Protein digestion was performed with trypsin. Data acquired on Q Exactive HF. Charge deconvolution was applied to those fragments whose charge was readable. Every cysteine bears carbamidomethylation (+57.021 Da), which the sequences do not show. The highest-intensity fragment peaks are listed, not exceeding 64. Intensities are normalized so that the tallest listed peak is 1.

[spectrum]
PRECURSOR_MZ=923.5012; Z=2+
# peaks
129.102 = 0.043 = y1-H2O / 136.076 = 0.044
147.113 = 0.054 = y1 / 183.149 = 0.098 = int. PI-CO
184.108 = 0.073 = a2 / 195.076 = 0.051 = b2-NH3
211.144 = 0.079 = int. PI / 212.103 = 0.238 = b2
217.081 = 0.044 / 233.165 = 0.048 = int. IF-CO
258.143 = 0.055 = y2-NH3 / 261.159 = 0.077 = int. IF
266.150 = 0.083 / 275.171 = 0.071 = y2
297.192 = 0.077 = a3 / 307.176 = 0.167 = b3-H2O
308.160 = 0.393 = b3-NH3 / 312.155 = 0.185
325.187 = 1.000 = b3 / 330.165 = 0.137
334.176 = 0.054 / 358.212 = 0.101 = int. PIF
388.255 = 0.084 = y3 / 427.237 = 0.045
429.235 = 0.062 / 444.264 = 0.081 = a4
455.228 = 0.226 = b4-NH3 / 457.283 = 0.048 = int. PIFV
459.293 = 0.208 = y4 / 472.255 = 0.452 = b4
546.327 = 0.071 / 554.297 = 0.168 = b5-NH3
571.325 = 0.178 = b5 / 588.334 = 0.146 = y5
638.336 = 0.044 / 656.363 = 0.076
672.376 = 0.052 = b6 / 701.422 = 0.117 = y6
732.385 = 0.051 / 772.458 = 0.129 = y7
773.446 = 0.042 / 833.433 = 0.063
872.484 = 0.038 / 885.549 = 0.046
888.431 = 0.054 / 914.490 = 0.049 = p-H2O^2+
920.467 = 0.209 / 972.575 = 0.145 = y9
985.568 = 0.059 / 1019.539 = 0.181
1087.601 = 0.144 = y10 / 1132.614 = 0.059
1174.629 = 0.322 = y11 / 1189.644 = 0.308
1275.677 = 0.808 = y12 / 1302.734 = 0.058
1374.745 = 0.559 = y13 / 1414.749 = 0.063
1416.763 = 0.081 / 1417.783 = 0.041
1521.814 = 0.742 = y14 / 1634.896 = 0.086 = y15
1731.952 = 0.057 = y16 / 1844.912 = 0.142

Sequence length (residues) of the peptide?
Residues: 17.

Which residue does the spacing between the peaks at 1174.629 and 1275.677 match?
Gap of 101.048 observed, consistent with residue mass 101.048 for threonine (T).

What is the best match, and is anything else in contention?
NPIFVTSDSLALEALQK, 90%; else NPIFVTSDSLAIEALQK, 10%
The sequence fits with Ile and with Leu.

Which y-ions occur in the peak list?
y1, y2, y3, y4, y5, y6, y7, y9, y10, y11, y12, y13, y14, y15 and y16.

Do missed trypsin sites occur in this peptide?
No.

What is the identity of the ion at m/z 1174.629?
m/z 1174.629, ion y11, the last 11 residues (SDSLALEALQK), charge 1+.